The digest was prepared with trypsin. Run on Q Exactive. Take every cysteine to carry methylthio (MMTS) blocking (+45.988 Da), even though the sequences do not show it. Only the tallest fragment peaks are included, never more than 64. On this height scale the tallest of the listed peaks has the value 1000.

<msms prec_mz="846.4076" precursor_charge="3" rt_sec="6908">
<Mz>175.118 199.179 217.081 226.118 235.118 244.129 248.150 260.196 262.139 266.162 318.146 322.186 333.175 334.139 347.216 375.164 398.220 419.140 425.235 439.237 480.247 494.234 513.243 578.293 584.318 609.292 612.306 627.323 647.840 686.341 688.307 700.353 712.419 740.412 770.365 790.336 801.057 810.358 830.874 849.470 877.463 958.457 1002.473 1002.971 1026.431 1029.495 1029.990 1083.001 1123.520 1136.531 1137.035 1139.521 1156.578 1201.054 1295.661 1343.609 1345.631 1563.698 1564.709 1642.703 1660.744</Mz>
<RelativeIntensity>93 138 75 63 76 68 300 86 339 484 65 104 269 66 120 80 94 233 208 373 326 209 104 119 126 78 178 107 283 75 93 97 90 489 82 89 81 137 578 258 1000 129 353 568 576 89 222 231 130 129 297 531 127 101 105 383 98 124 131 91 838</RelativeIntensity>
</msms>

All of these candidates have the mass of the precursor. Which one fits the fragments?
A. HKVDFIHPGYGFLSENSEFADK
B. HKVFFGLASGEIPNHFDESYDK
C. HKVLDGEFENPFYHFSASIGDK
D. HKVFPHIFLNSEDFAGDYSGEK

Candidate A. Matches among the b and y ions: 18 for A, 3 for B, 3 for C and 3 for D.

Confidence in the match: 0.99
Ions assigned: 217.081: int(SE), 235.118: int(HP), 244.129: y2-H2O, 248.150: b2-H2O, 262.139: y2, 266.162: b2, 318.146: int(PGY), 333.175: y3, 334.139: int(FAD), 347.216: b3-H2O, 375.164: int(PGYG), 398.220: int(FIH), 439.237: b7^2+, 480.247: b4, 513.243: int(DFIH), 609.292: y5, 627.323: b5, 740.412: b6, 810.358: y7, 830.874: y15^2+, 849.470: a7, 877.463: b7, 1026.431: y9, 1029.495: b18^2+, 1136.531: y20^2+, 1137.035: y20^2+ isotope, 1139.521: y10, 1343.609: y12, 1563.698: y14, 1564.709: y14 isotope, 1660.744: y15